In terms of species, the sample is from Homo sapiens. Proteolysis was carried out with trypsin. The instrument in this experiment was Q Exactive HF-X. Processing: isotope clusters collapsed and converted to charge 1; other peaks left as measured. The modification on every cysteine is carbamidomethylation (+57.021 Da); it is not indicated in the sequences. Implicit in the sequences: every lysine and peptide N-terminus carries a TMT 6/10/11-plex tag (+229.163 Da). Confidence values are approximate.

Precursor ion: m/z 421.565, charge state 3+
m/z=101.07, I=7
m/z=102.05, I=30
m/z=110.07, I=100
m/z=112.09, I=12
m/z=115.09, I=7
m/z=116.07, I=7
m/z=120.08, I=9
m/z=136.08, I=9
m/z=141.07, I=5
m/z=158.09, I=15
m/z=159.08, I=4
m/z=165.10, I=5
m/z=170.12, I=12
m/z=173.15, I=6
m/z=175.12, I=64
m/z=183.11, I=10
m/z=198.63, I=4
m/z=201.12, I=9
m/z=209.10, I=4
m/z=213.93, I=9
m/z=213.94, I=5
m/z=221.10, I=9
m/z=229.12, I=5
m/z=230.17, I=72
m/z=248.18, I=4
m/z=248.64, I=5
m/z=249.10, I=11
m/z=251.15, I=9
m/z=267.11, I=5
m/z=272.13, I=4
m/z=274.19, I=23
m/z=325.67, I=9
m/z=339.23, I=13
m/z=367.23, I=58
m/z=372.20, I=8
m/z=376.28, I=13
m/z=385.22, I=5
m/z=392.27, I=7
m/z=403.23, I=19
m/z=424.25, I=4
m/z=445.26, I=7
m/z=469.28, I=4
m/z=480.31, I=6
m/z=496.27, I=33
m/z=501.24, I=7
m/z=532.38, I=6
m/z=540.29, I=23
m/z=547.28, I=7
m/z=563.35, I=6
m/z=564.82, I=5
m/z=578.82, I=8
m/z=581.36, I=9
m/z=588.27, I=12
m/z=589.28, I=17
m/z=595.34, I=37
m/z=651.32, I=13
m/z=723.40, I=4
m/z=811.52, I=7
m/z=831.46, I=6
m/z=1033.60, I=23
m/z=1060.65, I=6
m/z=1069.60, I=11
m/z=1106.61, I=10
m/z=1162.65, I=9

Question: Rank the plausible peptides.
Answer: HLDQHEVR - 99%

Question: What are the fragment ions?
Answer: immonium H = 110.07 | whole tag = 230.17 | y1 = 175.12 | b1 = 367.23 | b3 = 595.34 | immonium E = 102.05 | y2 = 274.19 | y4 = 540.29 | y3 = 403.23 | y1-NH3 = 158.09 | y5-NH3 = 651.32 | a1 = 339.23 | immonium R-NH3 = 112.09 | int. HE-H2O = 249.10 | int. LD-CO = 201.12 | y5-H2O 2+ = 325.67 | immonium Q = 101.07 | b2 = 480.31 | int. HE = 267.11 | y3-H2O = 385.22 | int. LD = 229.12 | b4 = 723.40

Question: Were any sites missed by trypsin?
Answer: None.

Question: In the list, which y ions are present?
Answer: y1, y2, y3 and y4.

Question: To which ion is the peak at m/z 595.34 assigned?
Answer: m/z 595.34 = b3; the first 3 residues (HLD), charge 1+.

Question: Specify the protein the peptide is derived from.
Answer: TBC1 domain family member 22A (TBC1D22A, Q8WUA7), residues 406 to 413.